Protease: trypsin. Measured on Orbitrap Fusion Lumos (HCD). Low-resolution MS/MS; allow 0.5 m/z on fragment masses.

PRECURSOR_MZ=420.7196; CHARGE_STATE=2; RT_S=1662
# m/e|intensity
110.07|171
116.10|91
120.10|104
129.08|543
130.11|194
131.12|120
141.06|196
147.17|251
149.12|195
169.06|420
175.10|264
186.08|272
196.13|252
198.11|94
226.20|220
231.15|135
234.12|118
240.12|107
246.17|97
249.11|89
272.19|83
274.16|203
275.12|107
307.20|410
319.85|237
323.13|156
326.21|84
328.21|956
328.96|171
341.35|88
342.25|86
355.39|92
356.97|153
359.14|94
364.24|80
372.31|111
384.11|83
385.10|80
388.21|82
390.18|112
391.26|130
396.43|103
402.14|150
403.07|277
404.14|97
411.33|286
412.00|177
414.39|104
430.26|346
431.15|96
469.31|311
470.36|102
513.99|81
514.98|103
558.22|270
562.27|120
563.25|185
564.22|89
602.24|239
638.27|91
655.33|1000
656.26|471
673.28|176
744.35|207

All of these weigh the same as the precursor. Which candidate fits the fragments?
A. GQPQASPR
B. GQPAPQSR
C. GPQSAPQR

A. How many b and y ions match? 9 for A, 6 for B and 2 for C.

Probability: 0.99
Annotated peaks:
- 175.10: y1
- 272.19: y2
- 359.14: y3
- 430.26: y4
- 558.22: y5
- 655.33: y6
- 328.21: y6^2
- 186.08: b2
- 169.06: b2-17
- 638.27: y6-17 or a7
- 431.15: y4+i
- 656.26: y6+i